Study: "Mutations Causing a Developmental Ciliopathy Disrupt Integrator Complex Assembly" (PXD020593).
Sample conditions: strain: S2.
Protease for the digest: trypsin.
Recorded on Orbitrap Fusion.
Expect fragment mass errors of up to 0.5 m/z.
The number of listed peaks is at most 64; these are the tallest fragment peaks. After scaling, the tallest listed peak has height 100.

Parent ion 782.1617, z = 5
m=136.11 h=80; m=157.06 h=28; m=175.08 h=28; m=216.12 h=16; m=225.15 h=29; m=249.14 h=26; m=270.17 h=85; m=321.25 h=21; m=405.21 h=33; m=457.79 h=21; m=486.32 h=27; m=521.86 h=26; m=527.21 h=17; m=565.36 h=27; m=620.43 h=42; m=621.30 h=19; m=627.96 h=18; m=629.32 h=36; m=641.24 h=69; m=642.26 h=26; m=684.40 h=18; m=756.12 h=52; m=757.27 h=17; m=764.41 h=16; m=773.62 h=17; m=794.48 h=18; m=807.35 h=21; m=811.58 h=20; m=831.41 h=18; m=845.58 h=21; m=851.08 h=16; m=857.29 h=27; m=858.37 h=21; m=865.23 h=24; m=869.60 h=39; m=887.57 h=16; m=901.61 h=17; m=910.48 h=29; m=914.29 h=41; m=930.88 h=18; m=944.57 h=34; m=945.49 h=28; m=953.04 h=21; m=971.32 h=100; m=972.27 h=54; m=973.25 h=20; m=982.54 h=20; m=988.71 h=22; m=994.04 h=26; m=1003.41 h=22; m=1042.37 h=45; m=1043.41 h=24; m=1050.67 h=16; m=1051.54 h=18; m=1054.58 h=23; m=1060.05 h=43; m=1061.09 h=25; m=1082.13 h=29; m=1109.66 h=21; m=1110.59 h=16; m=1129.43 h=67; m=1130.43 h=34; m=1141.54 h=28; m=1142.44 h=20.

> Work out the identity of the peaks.
y1 +R (175.08), y5 (527.21), y7 +GG (641.24), y7^2 (321.25), y8 +D (756.12), y9 +T (857.29), y10 +G (914.29), y10^2 (457.79), y11 +G (971.32), y11^2 (486.32), y12 +A (1042.37), y12^2 (521.86), y13 +S (1129.43), y13^2 (565.36), y14^2 +Q (629.32), y23^2 (1054.58), y30^3 (982.54), b3 +VGL (270.17), a4 (405.21), b2 or y1-H2O (157.06), imm. Y (136.11), y7 13C (642.26), y8 13C (757.27), y11 13C (972.27), y12 13C (1043.41), y13 13C (1130.43)

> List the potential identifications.
* VGLYGSSPSNPHPQQHLMSSSTGSNVQSAGGTDGGGASHR	99%